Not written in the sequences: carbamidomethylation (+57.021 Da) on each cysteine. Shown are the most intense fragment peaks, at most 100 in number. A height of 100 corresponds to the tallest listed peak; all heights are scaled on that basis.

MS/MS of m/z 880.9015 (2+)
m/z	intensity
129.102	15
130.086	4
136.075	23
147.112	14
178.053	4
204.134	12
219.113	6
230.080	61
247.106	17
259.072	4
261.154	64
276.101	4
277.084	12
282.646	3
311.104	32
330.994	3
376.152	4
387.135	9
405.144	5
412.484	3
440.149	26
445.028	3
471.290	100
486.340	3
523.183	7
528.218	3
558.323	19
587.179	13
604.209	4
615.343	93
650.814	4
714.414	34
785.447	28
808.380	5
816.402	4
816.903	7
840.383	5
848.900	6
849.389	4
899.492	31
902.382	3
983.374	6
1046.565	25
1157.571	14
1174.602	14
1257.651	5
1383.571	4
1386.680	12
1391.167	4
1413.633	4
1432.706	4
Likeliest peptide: YM(ox)EM(ox)QFNAVGSPIGGK
Est. probability: 99%
Modifications: oxidation on M2 and oxidation on M4
Precursor mass error: -1.4 ppm
Share of listed intensity explained: 77%
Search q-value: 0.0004
Protein's organism: Dictyostelium discoideum
Measured neutral mass: 1759.788 Da
Order not fixed by the main ion series: Y1-M2, P12-I13
Peak identities:
  471.290 y5+
  615.343 y7+
  261.154 y3+
  714.414 y8+
  311.104 b2+
  899.492 y10+
  785.447 y9+
  440.149 b3+
  1046.565 y11+
  136.075 imm(Y)
  558.323 y6+
  247.106 b2-CH4SO+
  129.102 y1-H2O+
  147.112 y1+
  1174.602 y12+
  587.179 b4+
  277.084 int. M(ox)E
  204.134 y2+
  523.183 b4-CH4SO+
  848.900 parent-CH4SO++
  1257.651 y13-CH4SO+
  405.144 int. EM(ox)Q
  130.086 y1-NH3+
  276.101 int. M(ox)Q
  259.072 int. M(ox)E-H2O

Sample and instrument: Species listed for the study: Dictyostelium discoideum and Salmonella enterica subsp. enterica serovar Typhimurium str. 14028S. The sample: fraction: gel slice 3. The peptides result from digestion with trypsin. Data were collected with HCD fragmentation on Q Exactive.